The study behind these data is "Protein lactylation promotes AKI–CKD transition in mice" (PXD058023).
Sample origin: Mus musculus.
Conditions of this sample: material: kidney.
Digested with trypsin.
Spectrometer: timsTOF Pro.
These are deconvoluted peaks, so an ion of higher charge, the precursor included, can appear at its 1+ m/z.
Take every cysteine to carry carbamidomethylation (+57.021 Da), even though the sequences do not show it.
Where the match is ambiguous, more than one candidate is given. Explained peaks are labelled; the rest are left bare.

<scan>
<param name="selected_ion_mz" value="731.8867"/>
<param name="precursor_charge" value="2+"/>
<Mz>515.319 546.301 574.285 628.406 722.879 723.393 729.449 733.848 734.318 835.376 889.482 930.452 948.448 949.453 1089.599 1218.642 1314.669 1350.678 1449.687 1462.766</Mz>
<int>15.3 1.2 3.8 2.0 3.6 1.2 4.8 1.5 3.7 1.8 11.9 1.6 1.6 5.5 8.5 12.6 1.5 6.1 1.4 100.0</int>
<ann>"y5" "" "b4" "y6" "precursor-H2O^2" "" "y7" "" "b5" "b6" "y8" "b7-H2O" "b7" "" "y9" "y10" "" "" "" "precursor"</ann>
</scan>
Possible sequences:
1. IMEK[+72.0211]CTLPLTGK, probability 90%
Mods: lactylation on K4
Intensity explained: 90%
Bonds covered: 6 of 11
From protein: Succinyl-CoA:3-ketoacid coenzyme A transferase 1, mitochondrial (Oxct1, Q9D0K2)